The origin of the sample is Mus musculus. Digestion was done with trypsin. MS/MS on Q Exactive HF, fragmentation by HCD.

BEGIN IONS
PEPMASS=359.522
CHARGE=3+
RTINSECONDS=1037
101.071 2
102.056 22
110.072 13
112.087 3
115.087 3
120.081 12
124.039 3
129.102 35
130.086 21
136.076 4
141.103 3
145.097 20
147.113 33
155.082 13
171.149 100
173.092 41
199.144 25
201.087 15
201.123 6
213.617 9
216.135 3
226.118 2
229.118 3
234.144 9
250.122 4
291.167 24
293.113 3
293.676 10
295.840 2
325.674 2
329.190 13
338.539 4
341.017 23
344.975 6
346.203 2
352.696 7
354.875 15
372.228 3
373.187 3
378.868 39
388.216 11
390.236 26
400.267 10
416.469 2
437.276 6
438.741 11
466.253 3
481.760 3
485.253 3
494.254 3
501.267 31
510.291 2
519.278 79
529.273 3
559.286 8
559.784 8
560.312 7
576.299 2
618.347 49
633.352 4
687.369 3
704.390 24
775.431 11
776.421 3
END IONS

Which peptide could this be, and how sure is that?
AETAANRICK
Assignment confidence: 99%
Other candidates: none close

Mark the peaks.
E immonium = 102.06, R-NH3 immonium = 112.09, y1-H2O = 129.10, y1-NH3 = 130.09, y1 = 147.11, a2 = 173.09, b2 = 201.09, y2 = 250.12, y6++ = 352.70, y7++ = 388.22, y8++ = 438.74, y9-H2O++ = 494.25, y5 = 633.35, y6-NH3 = 687.37, y6 = 704.39, y7 = 775.43

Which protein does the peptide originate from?
Alpha-actinin-1 (Actn1, Q7TPR4), residues 255 to 264; it is shared, with other genes numbering 3.

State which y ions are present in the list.
y1, y2, y5, y6, y7 and y8.

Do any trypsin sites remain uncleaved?
1 missed: after R7.